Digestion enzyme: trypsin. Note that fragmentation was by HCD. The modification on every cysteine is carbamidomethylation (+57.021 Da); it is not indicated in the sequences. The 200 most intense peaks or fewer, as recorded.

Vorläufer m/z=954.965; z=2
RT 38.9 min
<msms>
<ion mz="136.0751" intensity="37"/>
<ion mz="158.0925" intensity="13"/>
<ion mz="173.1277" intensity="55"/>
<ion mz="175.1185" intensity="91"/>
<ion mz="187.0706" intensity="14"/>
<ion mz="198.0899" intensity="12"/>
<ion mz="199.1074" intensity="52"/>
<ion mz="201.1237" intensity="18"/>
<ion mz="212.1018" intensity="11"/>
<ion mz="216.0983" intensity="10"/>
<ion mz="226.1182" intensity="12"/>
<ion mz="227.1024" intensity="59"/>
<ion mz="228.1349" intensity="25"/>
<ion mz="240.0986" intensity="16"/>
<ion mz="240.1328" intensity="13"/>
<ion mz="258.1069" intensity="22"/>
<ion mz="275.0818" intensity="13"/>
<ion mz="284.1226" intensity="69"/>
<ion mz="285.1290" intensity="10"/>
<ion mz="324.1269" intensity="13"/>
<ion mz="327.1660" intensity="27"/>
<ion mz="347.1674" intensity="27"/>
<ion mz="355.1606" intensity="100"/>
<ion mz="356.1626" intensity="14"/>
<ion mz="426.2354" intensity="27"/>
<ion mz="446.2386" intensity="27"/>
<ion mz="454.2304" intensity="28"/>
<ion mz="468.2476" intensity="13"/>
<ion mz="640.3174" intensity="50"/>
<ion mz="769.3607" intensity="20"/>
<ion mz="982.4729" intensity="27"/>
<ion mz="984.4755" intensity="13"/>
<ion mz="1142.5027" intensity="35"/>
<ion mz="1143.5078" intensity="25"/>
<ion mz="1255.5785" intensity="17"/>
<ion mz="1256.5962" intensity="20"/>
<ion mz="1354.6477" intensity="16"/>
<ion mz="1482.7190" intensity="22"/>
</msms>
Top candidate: SIPEGAVICNVEGHVGDR
Match probability: 99%
Modified residues: only the fixed ones
Calculated mass: 1907.9160 Da
Matched intensity: 81%
Backbone bonds with an ion: 11 of 17
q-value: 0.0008
Measured neutral mass: 1907.915 Da
Interpreted peaks: [(158.09, "y1-NH3"), (173.13, "a2"), (175.12, "y1"), (187.07, "internal-EG"), (199.11, "internal-PE-CO"), (201.12, "b2"), (227.10, "internal-PE"), (228.13, "internal-GAV"), (240.10, "internal-EGA-H2O"), (258.11, "internal-EGA"), (275.08, "internal-CN"), (284.12, "internal-PEG"), (285.13, "internal-PEG isotope"), (347.17, "y3"), (355.16, "internal-PEGA"), (356.16, "internal-PEGA isotope"), (446.24, "y4"), (454.23, "internal-PEGAV"), (640.32, "y6"), (769.36, "y7"), (982.47, "y9"), (1142.50, "y10"), (1143.51, "y10 isotope"), (1255.58, "y11"), (1354.65, "y12"), (1482.72, "y14")]